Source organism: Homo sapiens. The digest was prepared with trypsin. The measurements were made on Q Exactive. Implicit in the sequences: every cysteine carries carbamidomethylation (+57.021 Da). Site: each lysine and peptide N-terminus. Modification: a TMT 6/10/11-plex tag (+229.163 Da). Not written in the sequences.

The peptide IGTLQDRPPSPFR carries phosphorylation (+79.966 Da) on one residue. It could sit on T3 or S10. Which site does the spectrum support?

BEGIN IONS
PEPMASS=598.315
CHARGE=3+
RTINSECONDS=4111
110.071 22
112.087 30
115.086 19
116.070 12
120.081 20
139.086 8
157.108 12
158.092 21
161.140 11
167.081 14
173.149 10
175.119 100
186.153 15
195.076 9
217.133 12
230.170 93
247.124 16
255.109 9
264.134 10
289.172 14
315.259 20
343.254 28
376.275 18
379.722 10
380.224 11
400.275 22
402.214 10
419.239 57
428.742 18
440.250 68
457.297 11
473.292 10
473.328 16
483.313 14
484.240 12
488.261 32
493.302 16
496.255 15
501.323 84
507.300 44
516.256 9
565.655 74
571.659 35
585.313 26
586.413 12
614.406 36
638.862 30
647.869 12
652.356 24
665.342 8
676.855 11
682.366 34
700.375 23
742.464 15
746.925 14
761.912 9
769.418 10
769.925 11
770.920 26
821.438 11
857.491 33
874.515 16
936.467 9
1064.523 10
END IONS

The fragment evidence, b3 at 501.323, b7^2+ at 507.300 and b4 at 614.406, agrees with S10 but not with T3. It is on S10, making the peptide IGTLQDRPPS[+79.9663]PFR.

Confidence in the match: firm, 99%
Fragment annotation:
y1	175.119
y3	419.239
b1	343.254
b2	400.275
b3	501.323
b4	614.406
b5	742.464
b6	857.491
b7^2+	507.300
y1-H2O	157.108
y1-NH3	158.092
y3-NH3	402.214
y4-H3PO4	488.261
y5-H3PO4	585.313
y6-H3PO4	682.366
y12-H3PO4^2+	676.855
b3-H2O	483.313
b10-H3PO4^2+	638.862
a1	315.259
a3	473.328
a4	586.413
precursor-H3PO4^3+	565.655
Imm-R-NH3	112.087
Imm-F	120.081
tag ion	230.170